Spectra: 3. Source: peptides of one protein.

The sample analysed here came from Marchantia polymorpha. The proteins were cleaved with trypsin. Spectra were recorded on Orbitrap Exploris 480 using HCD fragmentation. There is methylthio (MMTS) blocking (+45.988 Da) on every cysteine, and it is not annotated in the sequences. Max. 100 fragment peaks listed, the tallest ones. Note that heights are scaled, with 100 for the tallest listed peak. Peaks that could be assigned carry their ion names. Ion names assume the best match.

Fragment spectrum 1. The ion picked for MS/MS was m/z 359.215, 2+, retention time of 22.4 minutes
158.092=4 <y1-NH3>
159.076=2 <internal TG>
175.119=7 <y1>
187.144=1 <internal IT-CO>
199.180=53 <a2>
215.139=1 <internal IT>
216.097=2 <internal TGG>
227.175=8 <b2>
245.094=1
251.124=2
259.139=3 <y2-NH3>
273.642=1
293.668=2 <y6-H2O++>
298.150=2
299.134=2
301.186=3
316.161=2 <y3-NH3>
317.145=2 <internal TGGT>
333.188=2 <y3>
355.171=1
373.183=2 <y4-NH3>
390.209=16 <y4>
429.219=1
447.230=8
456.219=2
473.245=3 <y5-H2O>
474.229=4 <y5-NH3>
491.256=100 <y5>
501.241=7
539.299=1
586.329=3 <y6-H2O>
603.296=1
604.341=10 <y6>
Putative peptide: LITGGTR
Posterior probability: 98%
Other possibilities: none

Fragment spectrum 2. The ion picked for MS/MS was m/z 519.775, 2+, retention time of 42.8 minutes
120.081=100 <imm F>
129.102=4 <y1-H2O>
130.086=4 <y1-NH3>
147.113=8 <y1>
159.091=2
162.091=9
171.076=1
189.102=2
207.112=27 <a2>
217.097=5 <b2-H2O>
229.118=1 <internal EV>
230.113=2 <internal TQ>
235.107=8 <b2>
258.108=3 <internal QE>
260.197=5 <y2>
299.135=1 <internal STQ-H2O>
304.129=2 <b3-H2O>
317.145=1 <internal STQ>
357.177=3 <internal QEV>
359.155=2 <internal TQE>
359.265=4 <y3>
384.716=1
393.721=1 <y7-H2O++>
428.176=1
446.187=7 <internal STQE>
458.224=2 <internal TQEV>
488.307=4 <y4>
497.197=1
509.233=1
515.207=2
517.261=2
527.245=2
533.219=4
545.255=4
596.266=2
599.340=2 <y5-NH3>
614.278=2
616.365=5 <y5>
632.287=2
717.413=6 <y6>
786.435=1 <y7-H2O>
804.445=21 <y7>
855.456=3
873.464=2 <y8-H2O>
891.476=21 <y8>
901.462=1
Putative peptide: FSSTQEVIK
Posterior probability: 99%
Other possibilities: none

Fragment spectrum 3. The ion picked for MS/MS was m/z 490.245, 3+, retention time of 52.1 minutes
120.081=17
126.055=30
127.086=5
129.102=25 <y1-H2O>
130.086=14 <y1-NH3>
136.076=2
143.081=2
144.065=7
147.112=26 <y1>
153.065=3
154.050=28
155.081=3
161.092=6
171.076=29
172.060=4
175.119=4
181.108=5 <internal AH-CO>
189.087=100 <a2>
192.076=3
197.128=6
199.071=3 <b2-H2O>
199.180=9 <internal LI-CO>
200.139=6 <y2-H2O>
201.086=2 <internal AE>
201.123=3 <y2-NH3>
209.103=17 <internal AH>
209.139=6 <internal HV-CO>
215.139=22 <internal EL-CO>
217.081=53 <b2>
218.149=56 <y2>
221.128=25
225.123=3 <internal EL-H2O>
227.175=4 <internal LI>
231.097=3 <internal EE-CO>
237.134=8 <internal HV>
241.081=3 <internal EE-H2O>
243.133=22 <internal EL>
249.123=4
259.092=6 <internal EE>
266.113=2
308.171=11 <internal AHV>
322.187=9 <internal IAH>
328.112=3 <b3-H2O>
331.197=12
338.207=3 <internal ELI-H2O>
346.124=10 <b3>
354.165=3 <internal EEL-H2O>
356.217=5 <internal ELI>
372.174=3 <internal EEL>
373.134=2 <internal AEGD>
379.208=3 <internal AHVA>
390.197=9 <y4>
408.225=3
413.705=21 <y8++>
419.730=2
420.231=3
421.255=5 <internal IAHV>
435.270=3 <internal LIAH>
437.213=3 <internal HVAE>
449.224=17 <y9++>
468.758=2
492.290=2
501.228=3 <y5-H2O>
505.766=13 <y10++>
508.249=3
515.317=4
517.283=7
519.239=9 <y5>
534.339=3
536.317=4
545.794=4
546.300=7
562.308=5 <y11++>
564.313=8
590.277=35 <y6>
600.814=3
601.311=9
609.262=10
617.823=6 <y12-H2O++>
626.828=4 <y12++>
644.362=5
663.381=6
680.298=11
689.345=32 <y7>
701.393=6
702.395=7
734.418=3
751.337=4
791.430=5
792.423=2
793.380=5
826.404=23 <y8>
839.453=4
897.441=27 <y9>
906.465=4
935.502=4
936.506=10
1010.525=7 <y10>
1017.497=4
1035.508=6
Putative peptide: SEELIAHVAEGDAK
Posterior probability: 99%
Other possibilities: none
Probably mixed in: TSFEALPSK (2+, m/z 490.26): 331.20 -> y3, 515.32 -> y5, 644.36 -> y6, 791.43 -> y7

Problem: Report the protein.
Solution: Aldehyde dehydrogenase domain-containing protein (AXG93_3825s1230, A0A176W9A7).

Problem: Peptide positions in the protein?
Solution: SEELIAHVAEGDAK (98-111), LITGGTR (420-426), FSSTQEVIK (463-471).

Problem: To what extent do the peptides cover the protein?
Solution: Of the 554 residues in the protein, the peptides cover 30, or 5%.